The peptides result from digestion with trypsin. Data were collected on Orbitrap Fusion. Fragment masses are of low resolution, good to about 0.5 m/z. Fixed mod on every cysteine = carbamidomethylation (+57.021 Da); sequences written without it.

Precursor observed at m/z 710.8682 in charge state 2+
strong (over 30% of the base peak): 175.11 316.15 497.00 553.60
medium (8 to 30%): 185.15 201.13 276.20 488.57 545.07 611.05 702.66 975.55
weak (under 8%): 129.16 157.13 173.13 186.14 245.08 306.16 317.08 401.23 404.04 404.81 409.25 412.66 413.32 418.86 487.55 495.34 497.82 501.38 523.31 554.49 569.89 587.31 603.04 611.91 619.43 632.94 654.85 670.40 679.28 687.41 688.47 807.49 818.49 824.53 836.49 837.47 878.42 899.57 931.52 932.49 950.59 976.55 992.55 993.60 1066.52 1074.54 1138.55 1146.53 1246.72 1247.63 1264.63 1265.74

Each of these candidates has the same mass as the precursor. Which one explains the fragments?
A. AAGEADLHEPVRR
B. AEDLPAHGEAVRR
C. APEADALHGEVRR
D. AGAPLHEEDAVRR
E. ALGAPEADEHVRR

Pick B, AEDLPAHGEAVRR. Totals of matched b and y ions: 3 for A, 12 for B, 2 for C, 5 for D and 4 for E.

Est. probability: 99%
Fragment matches: {"y1-H2O": 157.13, "a2": 173.13, "y1": 175.11, "b2": 201.13, "b3": 316.15, "a4": 401.23, "y9++": 497.00, "y4": 501.38, "y10++": 553.60, "y11++": 611.05, "y6-NH3": 670.40, "y6": 687.41, "y7-NH3": 807.49, "y7": 824.53, "y8-NH3": 878.42, "y9-NH3": 975.55, "y9-NH3 isotope": 976.55, "y9": 992.55, "y9 isotope": 993.60, "b12": 1246.72}